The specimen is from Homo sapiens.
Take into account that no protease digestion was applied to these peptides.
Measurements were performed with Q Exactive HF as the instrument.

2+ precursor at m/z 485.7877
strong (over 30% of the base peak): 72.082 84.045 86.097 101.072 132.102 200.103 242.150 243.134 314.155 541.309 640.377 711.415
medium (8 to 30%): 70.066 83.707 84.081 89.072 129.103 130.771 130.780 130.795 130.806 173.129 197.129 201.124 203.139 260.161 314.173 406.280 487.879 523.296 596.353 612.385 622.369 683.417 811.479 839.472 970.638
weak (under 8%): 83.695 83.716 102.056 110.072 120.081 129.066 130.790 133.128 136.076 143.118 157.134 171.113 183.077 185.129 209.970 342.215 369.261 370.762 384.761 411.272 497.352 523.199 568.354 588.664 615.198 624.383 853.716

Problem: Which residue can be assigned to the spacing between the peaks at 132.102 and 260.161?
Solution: Here the gap is 128.059, a match for glutamine (Q) with its residue mass of 128.059.

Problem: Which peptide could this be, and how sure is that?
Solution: ALEARVAQL [high]

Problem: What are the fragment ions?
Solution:
immonium V	72.082
immonium E-H2O	84.045
immonium L/I	86.097
immonium Q	101.072
immonium E	102.056
y1	132.102
internal VA-CO	143.118
a2	157.134
internal VA	171.113
b2	185.129
internal AQ	200.103
y2-H2O	242.150
y2-NH3	243.134
y2	260.161
b3	314.173
b5-H2O	523.296
b5	541.309
a6	612.385
b6-H2O	622.369
b6	640.377
a7	683.417
b7	711.415
a8	811.479
b8	839.472